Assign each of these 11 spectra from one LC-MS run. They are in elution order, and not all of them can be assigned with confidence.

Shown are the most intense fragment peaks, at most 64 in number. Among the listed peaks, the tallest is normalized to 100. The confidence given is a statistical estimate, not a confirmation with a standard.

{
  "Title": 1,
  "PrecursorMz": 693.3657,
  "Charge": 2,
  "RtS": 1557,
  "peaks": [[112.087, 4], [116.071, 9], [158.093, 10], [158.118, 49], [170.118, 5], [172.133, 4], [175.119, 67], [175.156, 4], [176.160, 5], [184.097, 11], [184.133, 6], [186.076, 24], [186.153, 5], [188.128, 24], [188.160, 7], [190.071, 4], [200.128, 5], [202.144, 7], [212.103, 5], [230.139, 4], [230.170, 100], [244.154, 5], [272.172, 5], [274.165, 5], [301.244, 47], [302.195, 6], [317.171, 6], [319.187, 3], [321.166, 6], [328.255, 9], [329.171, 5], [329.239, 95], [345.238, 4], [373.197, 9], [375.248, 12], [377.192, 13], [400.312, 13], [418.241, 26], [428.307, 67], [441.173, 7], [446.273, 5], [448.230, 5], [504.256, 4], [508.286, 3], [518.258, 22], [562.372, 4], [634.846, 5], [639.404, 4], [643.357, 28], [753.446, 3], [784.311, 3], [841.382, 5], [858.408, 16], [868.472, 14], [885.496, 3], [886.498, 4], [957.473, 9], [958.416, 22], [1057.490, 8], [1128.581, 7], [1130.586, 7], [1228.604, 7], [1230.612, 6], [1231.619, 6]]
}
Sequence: (+229.16)-VVPNNDK(+100.02)DR
Est. probability: 90%
Chemical formula: C55[13C]4H97N16[15N]O21 | Cleavages seen: 6 of 8 | Taxon: Mus musculus | Residues the ladder does not order: P3-N4, K7-D8
What each peak is: 112.087 R-NH3 immonium, 158.093 y1-NH3, 175.119 y1, 212.103 PN internal, 230.170 tag ion, 301.244 a1, 329.239 b1, 400.312 a2, 428.307 b2, 441.173 PNND internal, 518.258 y3, 639.404 b4, 753.446 b5, 784.311 PNNDK(+100.02)D internal, 868.472 b6, 958.416 y7, 1057.490 y8

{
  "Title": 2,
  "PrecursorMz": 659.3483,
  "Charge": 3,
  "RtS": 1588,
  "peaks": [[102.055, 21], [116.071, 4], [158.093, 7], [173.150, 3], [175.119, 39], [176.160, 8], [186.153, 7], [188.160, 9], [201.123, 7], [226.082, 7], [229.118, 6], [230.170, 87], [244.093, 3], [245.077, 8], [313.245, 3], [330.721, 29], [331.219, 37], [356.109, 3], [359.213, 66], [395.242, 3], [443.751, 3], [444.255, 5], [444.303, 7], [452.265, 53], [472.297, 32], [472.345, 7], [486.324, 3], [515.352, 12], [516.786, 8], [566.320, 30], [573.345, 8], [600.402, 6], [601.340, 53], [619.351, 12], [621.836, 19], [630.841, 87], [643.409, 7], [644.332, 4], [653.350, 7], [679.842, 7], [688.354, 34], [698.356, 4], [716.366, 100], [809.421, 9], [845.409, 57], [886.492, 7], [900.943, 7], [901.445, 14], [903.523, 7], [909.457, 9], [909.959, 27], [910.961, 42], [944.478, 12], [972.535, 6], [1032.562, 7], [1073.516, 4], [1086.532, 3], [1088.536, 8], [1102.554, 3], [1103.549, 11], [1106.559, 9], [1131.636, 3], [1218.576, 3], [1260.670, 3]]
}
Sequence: (+229.16)-ELEN(+0.98)EVENEQK(+229.16)R
Est. probability: 99%
Chemical formula: C77[13C]8H140N20[15N]2O31 | Cleavages seen: 10 of 11 | Residues the ladder does not order: Q10-K11
What each peak is: 102.055 E immonium, 158.093 y1-NH3, 175.119 y1, 201.123 EV-CO internal, 226.082 EN-H2O internal, 229.118 EV internal, 230.170 tag ion, 244.093 EN internal, 245.077 EN(+0.98) internal, 330.721 y3^2+, 331.219 a1, 359.213 b1, 395.242 y4^2+, 443.751 y5-NH3^2+, 444.303 a2, 452.265 y5^2+, 472.297 b2, 486.324 QK(+229.16) internal, 515.352 y2-NH3, 516.786 y6^2+, 566.320 y7^2+, 573.345 a3, 601.340 b3, 621.836 y8-H2O^2+, 630.841 y8^2+, 643.409 y3-NH3, 653.350 precursor-H2O^3+, 679.842 y9-NH3^2+, 688.354 y9^2+, 698.356 b4-H2O, 716.366 b4, 809.421 y11^2+, 845.409 b5, 886.492 y5-NH3, 903.523 y5, 944.478 b6, 1032.562 y6, 1073.516 b7, 1131.636 y7, 1260.670 y8

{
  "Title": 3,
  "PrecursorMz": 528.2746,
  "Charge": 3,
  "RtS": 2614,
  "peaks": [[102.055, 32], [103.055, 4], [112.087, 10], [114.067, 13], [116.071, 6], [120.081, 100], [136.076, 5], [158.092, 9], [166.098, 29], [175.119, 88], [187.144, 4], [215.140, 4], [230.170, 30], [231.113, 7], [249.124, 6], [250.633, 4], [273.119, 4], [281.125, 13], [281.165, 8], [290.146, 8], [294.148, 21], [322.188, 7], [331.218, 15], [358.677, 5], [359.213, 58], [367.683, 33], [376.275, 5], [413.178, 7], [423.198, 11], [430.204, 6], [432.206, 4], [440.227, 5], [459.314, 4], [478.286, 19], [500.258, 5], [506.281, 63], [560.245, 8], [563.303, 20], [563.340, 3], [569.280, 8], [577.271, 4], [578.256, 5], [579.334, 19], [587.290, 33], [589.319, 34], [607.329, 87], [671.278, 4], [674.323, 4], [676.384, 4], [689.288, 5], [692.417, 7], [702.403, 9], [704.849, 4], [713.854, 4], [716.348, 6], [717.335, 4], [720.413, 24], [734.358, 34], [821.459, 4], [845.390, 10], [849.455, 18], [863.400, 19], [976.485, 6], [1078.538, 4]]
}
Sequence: (+229.16)-EFTLQANM(+15.99)K(+100.02)R
Est. probability: 80%
What each peak is: 102.055 E immonium, 112.087 R-NH3 immonium, 120.081 F immonium, 158.092 y1-NH3, 175.119 y1, 187.144 TL-CO internal, 215.140 TL internal, 230.170 tag ion, 231.113 FT-H2O internal, 249.124 FT internal, 331.218 a1, 359.213 b1, 432.206 y6^2+, 478.286 a2, 506.281 b2, 579.334 a3, 589.319 b3-H2O, 607.329 b3, 692.417 a4, 702.403 b4-H2O, 704.849 b9^2+, 720.413 b4, 863.400 y6, 976.485 y7

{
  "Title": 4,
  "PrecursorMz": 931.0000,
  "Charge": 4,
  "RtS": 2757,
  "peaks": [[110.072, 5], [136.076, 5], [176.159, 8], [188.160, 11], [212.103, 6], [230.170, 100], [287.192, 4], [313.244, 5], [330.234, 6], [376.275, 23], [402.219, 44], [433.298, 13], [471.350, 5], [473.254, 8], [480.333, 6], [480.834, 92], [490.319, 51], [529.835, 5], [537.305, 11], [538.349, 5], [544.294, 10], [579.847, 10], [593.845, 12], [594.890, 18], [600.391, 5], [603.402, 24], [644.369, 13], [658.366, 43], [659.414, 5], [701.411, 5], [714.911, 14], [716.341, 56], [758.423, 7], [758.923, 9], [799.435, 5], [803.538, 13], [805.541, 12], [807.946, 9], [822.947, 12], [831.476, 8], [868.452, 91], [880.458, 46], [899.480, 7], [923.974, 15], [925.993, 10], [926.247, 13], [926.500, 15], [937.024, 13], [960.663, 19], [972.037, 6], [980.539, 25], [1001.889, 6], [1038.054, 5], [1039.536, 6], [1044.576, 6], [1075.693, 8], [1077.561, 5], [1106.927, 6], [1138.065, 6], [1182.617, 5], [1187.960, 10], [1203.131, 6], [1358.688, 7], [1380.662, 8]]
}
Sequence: (+229.16)-GDAAGDK(+229.16)LELSEDSPNSEQELDK(+229.16)IGGK(+229.16) selected as M+2
Est. probability: 98%
Chemical formula: C147[13C]16H268N36[15N]4O57 | Cleavages seen: 22 of 26 | Residues the ladder does not order: G5-D6, P15-N16, S17-Q19
What each peak is: 212.103 PN internal, 230.170 tag ion, 287.192 b1, 376.275 y1, 402.219 b2, 433.298 y2, 471.350 K(+229.16)L internal, 473.254 b3, 480.834 y5^2+, 490.319 y3, 529.835 y6-NH3^2+, 537.305 b7^2+, 538.349 y6^2+, 544.294 b4, 593.845 b8^2+, 594.890 y7^2+, 600.391 K(+229.16)LE internal, 603.402 y4, 658.366 b9^2+, 659.414 y8^2+, 714.911 b10^2+, 716.341 b6, 758.423 b11^2+, 758.923 b11^2+ isotope, 822.947 b12^2+, 831.476 y11^2+, 880.458 b13^2+, 923.974 b14^2+, 925.993 precursor-H2O^4+, 926.247 precursor-NH3^4+, 926.500 precursor-NH3^4+ isotope, 937.024 y13^2+, 960.663 y5, 972.037 y14-NH3^2+, 980.539 y14^2+, 1001.889 y21^3+, 1038.054 y15^2+, 1039.536 b23^3+, 1075.693 y6

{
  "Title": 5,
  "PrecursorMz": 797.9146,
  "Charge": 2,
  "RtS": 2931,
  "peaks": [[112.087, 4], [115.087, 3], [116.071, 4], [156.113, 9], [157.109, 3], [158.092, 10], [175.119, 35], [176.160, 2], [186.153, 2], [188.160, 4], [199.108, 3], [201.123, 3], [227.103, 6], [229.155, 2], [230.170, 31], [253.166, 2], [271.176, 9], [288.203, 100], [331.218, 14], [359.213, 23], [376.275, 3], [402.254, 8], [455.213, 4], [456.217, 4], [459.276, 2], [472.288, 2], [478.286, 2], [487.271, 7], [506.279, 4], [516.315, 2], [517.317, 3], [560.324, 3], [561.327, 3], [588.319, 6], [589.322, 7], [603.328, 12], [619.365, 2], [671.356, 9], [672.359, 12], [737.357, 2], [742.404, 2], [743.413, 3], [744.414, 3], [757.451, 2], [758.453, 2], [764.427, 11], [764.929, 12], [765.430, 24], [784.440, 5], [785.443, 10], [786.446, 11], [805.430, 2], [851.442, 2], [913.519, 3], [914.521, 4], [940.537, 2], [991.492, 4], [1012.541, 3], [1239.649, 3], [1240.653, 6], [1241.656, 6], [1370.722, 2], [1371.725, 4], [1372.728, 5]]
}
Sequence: (+229.16)-EFLGEADMPVTR selected as M+1
Est. probability: 99%
Chemical formula: C67[13C]4H113N16[15N]O22S | Cleavages seen: 7 of 11 | Taxon: Mus musculus | Residues the ladder does not order: G4-E5, A6-D7, P9-T11
What each peak is: 112.087 R-NH3 immonium, 157.109 y1-H2O, 158.092 y1-NH3, 175.119 y1, 230.170 tag ion, 331.218 a1, 359.213 b1, 472.288 y4, 478.286 a2, 506.279 b2, 603.328 y5, 619.365 b3, 805.430 b5, 991.492 b7

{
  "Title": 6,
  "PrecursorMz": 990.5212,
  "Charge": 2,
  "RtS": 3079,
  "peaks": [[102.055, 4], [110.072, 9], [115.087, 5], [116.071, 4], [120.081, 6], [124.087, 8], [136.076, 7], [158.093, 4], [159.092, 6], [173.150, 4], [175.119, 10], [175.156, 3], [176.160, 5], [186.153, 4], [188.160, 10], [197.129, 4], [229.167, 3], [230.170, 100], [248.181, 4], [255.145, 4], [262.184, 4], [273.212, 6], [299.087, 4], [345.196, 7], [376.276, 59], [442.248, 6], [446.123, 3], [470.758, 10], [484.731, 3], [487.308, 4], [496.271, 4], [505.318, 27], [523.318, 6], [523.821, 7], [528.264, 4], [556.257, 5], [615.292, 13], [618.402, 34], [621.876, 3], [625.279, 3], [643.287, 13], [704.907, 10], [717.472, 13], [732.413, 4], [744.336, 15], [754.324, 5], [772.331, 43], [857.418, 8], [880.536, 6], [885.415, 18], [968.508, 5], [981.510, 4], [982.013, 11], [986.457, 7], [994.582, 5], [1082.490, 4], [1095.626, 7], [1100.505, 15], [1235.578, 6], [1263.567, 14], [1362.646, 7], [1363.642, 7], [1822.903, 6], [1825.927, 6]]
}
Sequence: (+229.16)-DD(-18.01)GGSEITNYVLEK(+229.16)
Est. probability: 85%
Chemical formula: C81[13C]8H140N18[15N]2O30 | Cleavages seen: 11 of 13 | Taxon: Mus musculus | Residues the ladder does not order: D2-G4
What each peak is: 102.055 E immonium, 136.076 Y immonium, 230.170 tag ion, 345.196 b1, 376.276 y1, 487.308 y2-H2O, 505.318 y2, 528.264 a4, 556.257 b4, 615.292 a5, 618.402 y3, 625.279 b5-H2O, 643.287 b5, 717.472 y4, 744.336 a6, 754.324 b6-H2O, 772.331 b6, 857.418 a7, 880.536 y5, 885.415 b7, 981.510 precursor-H2O^2+, 982.013 precursor-NH3^2+, 986.457 b8, 994.582 y6, 1082.490 b9-H2O, 1095.626 y7, 1100.505 b9, 1235.578 a10, 1263.567 b10, 1362.646 b11, 1363.642 b11 isotope

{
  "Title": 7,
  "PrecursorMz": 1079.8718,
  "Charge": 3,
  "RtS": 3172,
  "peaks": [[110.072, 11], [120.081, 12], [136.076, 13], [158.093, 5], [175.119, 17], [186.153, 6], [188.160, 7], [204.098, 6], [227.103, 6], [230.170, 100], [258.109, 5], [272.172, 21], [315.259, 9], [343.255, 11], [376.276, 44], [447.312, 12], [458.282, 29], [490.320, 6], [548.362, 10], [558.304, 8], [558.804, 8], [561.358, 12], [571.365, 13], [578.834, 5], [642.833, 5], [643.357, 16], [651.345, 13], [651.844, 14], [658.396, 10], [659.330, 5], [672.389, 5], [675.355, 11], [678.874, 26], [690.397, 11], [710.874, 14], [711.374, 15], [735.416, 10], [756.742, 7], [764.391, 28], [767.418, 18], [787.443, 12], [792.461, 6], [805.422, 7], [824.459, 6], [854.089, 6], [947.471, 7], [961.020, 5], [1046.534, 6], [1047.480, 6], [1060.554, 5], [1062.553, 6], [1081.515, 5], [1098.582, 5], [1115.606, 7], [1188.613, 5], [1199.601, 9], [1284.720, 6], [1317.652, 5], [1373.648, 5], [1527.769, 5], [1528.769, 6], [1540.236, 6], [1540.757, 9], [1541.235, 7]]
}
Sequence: (+229.16)-K(+100.02)LSEC(+57.02)LQEVYEPEWPGRDEANK(+229.16) selected as M+2
Est. probability: 90%
Chemical formula: C136[13C]8H221N33[15N]2O47S | Cleavages seen: 16 of 21 | Taxon: Mus musculus | Residues the ladder does not order: V9-E11, P12-E13, P15-R17
What each peak is: 136.076 Y immonium, 230.170 tag ion, 376.276 y1, 458.282 b1, 490.320 y2, 558.304 y8^2+, 558.804 y8^2+ isotope, 561.358 y3, 571.365 b2, 642.833 y9-NH3^2+, 651.345 y9^2+, 651.844 y9^2+ isotope, 658.396 b3, 659.330 b8^2+, 672.389 y4-H2O, 690.397 y4, 764.391 y11^2+, 787.443 b4, 805.422 y5, 947.471 b5, 1060.554 b6, 1098.582 y8-NH3, 1115.606 y8, 1188.613 b7, 1317.652 b8, 1373.648 b20^2+, 1527.769 y11, 1528.769 y11 isotope

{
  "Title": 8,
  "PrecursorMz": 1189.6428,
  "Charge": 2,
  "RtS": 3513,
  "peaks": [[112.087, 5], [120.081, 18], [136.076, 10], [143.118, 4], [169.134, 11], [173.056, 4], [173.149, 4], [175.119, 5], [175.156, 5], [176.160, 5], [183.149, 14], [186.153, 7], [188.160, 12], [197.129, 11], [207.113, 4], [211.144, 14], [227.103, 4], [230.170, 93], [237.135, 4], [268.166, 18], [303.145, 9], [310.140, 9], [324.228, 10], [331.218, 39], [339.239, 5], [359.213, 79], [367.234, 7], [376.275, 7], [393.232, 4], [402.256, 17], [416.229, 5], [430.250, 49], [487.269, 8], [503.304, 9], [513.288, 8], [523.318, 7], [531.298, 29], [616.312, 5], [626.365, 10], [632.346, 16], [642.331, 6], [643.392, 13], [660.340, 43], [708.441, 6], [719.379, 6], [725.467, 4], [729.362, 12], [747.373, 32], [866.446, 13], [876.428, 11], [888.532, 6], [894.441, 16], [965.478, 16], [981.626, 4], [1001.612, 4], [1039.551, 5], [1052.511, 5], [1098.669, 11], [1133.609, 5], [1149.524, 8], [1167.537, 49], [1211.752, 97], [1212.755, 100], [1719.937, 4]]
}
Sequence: (+229.16)-EATESFASDPILYRPVAVAL
Est. probability: 99%
Chemical formula: C106[13C]4H173N24[15N]O33 | Cleavages seen: 12 of 19 | Taxon: Mus musculus | Residues the ladder does not order: P10-I11, R14-L20
What each peak is: 112.087 R-NH3 immonium, 120.081 F immonium, 136.076 Y immonium, 169.134 PV-CO internal, 183.149 PI-CO internal, 197.129 PV internal, 211.144 PI internal, 230.170 tag ion, 268.166 PVA internal, 324.228 PIL internal, 331.218 a1, 359.213 b1, 367.234 PVAV internal, 402.256 a2, 430.250 b2, 503.304 a3, 513.288 b3-H2O, 531.298 b3, 632.346 a4, 642.331 b4-H2O, 643.392 PILYR internal, 660.340 b4, 708.441 y7-NH3, 719.379 a5, 725.467 y7, 729.362 b5-H2O, 747.373 b5, 866.446 a6, 876.428 b6-H2O, 888.532 y8, 894.441 b6, 965.478 b7, 1001.612 y9, 1052.511 b8, 1149.524 b9-H2O, 1167.537 b9, 1211.752 y11, 1212.755 y11 isotope

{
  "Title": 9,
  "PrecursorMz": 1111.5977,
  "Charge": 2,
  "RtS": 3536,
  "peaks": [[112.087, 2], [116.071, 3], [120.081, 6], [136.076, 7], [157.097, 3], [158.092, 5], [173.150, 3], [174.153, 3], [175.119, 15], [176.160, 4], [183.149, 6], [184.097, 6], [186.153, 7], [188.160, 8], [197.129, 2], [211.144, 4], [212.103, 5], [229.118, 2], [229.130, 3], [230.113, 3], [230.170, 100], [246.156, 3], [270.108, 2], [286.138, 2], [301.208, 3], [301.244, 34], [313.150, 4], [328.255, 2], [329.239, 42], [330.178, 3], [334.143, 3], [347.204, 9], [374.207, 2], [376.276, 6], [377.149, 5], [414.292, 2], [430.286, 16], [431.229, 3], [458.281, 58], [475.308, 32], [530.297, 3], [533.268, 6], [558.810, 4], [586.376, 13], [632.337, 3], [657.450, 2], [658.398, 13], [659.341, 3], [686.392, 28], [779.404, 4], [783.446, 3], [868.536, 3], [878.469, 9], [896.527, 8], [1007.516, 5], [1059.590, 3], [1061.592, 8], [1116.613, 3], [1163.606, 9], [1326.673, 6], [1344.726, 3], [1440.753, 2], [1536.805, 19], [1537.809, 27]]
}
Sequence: (+229.16)-VEK(+100.02)PLYGVEVFVGETAR
Est. probability: 90%
Chemical formula: C99[13C]4H161N22[15N]O31 | Cleavages seen: 15 of 16 | Taxon: Mus musculus | Residues the ladder does not order: G13-E14
What each peak is: 112.087 R-NH3 immonium, 120.081 F immonium, 136.076 Y immonium, 157.097 GV internal, 158.092 y1-NH3, 175.119 y1, 183.149 PL-CO internal, 211.144 PL internal, 229.118 VE internal, 229.130 y2-NH3, 230.170 tag ion, 246.156 y2, 286.138 GVE internal, 301.244 a1, 329.239 b1, 330.178 y3-NH3, 347.204 y3, 374.207 PLY internal, 430.286 a2, 431.229 y8-NH3^2+, 458.281 b2, 530.297 PLYGV internal, 533.268 y5, 632.337 y6, 658.398 a3, 659.341 PLYGVE internal, 686.392 b3, 779.404 y7, 783.446 b4, 868.536 a5, 878.469 y8, 896.527 b5, 1007.516 y9, 1059.590 b6, 1116.613 b7, 1163.606 y11, 1326.673 y12, 1344.726 b9, 1536.805 y14, 1537.809 y14 isotope

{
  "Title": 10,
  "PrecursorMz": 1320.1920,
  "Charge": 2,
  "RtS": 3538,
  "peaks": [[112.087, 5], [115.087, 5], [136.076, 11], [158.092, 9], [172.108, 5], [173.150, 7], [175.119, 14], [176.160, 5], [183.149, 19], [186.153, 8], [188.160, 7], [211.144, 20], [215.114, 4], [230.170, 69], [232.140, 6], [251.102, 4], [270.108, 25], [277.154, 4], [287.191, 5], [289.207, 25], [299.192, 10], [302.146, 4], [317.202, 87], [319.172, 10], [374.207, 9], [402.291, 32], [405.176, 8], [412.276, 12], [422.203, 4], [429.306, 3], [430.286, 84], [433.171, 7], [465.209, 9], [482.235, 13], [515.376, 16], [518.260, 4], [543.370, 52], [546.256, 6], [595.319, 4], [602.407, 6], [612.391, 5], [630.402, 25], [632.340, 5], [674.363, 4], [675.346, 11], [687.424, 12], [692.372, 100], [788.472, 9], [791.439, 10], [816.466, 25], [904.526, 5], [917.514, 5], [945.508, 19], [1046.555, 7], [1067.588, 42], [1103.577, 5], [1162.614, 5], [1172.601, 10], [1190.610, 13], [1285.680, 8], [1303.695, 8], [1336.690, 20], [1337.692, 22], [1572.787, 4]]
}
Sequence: (+229.16)-SLLSGEETGSLPGN(+0.98)YLVPIYSGR
Est. probability: 99%
Chemical formula: C115[13C]4H188N27[15N]O39 | Cleavages seen: 20 of 22 | Taxon: Mus musculus | Residues the ladder does not order: P12-N14
What each peak is: 112.087 R-NH3 immonium, 136.076 Y immonium, 158.092 y1-NH3, 175.119 y1, 183.149 LP-CO internal, 211.144 LP internal, 215.114 y2-NH3, 230.170 tag ion, 232.140 y2, 251.102 YS internal, 270.108 PGN(+0.98) internal, 277.154 YL internal, 289.207 a1, 302.146 y3-NH3, 317.202 b1, 319.172 y3, 374.207 PIY internal, 402.291 a2, 412.276 b2-H2O, 430.286 b2, 433.171 PGN(+0.98)Y internal, 465.209 y4-NH3, 482.235 y4, 515.376 a3, 518.260 PIYSG internal, 543.370 b3, 546.256 PGN(+0.98)YL internal, 595.319 y5, 602.407 a4, 612.391 b4-H2O, 630.402 b4, 674.363 y6-H2O, 675.346 y6-NH3, 687.424 b5, 692.372 y6, 788.472 a6, 791.439 y7, 816.466 b6, 904.526 y8, 917.514 a7, 945.508 b7, 1046.555 b8, 1067.588 y9, 1103.577 b9, 1162.614 a10, 1172.601 b10-H2O, 1190.610 b10, 1285.680 b11-H2O, 1303.695 b11, 1336.690 y12, 1337.692 y12 isotope, 1572.787 b14

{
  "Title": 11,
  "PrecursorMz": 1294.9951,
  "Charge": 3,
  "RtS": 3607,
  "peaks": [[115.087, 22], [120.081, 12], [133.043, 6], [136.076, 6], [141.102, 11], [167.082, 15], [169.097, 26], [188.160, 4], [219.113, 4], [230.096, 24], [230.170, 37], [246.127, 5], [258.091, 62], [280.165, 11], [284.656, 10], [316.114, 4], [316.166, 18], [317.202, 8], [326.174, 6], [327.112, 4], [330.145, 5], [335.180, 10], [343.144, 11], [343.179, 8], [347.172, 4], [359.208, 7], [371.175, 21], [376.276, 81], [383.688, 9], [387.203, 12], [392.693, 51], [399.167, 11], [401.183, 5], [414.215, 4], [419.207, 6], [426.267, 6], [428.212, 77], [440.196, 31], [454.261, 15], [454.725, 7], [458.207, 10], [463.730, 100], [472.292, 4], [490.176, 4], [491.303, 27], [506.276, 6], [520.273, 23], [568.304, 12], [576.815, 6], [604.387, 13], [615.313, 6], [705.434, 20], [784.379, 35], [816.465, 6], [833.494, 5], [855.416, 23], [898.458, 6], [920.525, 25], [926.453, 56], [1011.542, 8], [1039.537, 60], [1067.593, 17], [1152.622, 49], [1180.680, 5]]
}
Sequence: (+229.16)-SHNTDAALLPC(+57.02)ISYPAFALDDEALFSQTLDK(+229.16) selected as M+1
Est. probability: 99%
Chemical formula: C168[13C]8H271N39[15N]2O55S | Cleavages seen: 17 of 30 | Taxon: Mus musculus | Residues the ladder does not order: P10-A23
What each peak is: 120.081 F immonium, 133.043 C(cam) immonium, 136.076 Y immonium, 141.102 PA-CO internal, 169.097 PA internal, 219.113 AF internal, 230.096 PC(+57.02)-CO internal, 230.170 tag ion, 258.091 PC(+57.02) internal, 284.656 b3^2+, 316.114 DEA internal, 316.166 PAF internal, 317.202 b1, 326.174 b4-H2O^2+, 335.180 b4^2+, 371.175 LPC(+57.02) internal, 376.276 y1, 383.688 b5-H2O^2+, 387.203 PAFA internal, 392.693 b5^2+, 419.207 b6-H2O^2+, 426.267 a2, 428.212 b6^2+, 454.261 b2, 454.725 b7-H2O^2+, 458.207 PC(+57.02)IS internal, 463.730 b7^2+, 491.303 y2, 520.273 b8^2+, 568.304 b3, 576.815 b9^2+, 604.387 y3, 615.313 PAFALD internal, 705.434 y4, 784.379 b5, 816.465 y5-NH3, 833.494 y5, 855.416 b6, 898.458 a7, 920.525 y6, 926.453 b7, 1011.542 a8, 1039.537 b8, 1067.593 y7, 1152.622 b9, 1180.680 y8

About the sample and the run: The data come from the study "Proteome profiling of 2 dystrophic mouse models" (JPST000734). The sample was obtained from Mus musculus. The sample: strain: C57BL/6 background; material: tibialis anterior muscle; health: mixed: healthy and Duchenne muscular dystrophy models; time: 16 weeks of age; multiplexed genotypes: wild type, mdx, mdx52 (3 mice each); fraction: IEF fraction 22. Protease: trypsin. Mass spectrometer: Q Exactive. Fragmentation method: HCD.